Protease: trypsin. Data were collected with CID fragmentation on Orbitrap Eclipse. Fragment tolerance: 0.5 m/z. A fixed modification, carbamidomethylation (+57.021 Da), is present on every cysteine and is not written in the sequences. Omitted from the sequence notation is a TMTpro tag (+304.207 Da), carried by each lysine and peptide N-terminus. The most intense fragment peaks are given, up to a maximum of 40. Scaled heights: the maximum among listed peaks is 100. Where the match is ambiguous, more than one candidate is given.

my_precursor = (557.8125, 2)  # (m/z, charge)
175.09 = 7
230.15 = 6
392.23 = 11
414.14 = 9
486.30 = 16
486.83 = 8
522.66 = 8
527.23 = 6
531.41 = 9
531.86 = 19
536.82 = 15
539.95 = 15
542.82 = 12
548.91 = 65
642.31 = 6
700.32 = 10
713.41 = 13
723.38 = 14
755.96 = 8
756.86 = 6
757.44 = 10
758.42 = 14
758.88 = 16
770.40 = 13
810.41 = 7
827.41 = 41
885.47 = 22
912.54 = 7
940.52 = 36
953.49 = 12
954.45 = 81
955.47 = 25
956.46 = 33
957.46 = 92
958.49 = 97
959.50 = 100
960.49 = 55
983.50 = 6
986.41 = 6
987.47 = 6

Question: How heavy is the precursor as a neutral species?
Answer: Result 1113.610 Da; calc: (m/z − 1.00728) × 2.

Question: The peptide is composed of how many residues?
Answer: It contains 8 residues.

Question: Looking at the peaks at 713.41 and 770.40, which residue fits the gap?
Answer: Here the gap is 56.99, a match for glycine (G) with its residue mass of 57.02.

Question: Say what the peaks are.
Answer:
175.09 → y1
392.23 → b1
527.23 → a2
548.91 → precursor-18^2+
642.31 → b3
713.41 → b4
723.38 → y7
770.40 → b5
810.41 → b6-17
827.41 → b6
912.54 → a7
940.52 → b7

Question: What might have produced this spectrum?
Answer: SYSAGGIR - 99%

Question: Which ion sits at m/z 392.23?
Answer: At m/z 392.23 the ion is b1, which denotes the first residue (S), charge 1+.